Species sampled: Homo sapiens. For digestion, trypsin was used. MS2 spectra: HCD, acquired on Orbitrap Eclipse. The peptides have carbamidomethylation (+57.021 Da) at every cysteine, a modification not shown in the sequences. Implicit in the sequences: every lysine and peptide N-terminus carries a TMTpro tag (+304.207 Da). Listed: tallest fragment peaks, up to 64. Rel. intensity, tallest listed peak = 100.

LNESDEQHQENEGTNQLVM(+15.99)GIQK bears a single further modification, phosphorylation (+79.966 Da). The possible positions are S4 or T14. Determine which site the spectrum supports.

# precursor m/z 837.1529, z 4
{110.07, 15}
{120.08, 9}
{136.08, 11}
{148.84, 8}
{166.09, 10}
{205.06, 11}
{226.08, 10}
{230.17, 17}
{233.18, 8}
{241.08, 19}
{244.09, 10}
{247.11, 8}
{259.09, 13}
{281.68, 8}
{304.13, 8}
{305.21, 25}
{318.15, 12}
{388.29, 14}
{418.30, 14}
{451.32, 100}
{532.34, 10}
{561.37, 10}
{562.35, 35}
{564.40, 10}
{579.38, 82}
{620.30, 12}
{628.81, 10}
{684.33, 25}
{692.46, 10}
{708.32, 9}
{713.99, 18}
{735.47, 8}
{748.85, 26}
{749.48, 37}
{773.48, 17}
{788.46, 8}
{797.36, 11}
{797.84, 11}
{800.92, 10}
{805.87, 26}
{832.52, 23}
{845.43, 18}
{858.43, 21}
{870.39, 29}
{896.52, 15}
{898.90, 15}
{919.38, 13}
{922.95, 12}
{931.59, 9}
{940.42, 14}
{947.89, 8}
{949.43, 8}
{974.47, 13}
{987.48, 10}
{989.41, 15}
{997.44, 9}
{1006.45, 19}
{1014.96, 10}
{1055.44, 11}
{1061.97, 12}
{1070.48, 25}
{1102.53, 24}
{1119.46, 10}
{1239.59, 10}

Supporting ion data: b10++ at 797.84, b12++ at 919.38 and b13++ at 947.89. Fit: S4, not T14. It sits on S4: LNES(+79.97)DEQHQENEGTNQLVM(+15.99)GIQK.

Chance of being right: 0.99
Annotation:
451.32  y1
579.38  y2
749.48  y4
562.35  y2-NH3
870.39  b12-H3PO4++
805.87  b11-H3PO4++
748.85  b10-H3PO4++
1070.48  b16-H3PO4++
305.21  tag ion
684.33  b9-H3PO4++
1102.53  b7-H3PO4
832.52  y5-CH4SO
1006.45  b15-H3PO4++
845.43  b5-H3PO4
898.90  b13-H3PO4++
110.07  immonium H
896.52  y5
989.41  b14-H2O++
418.30  b1
919.38  b12++
974.47  b6-H3PO4
620.30  b8-H3PO4++
318.15  internal-M(+15.99)GI
205.06  internal-M(+15.99)G
797.84  b10++
1055.44  b15++
561.37  y2-H2O
1119.46  b16++
226.08  internal-NE-H2O
1239.59  b8-H3PO4
692.46  y3
532.34  b2
244.09  internal-NE
931.59  y6-CH4SO
949.43  b14-H3PO4++
304.13  internal-VM(+15.99)G
281.68  y2-NH3++
947.89  b13++
247.11  internal-VM(+15.99)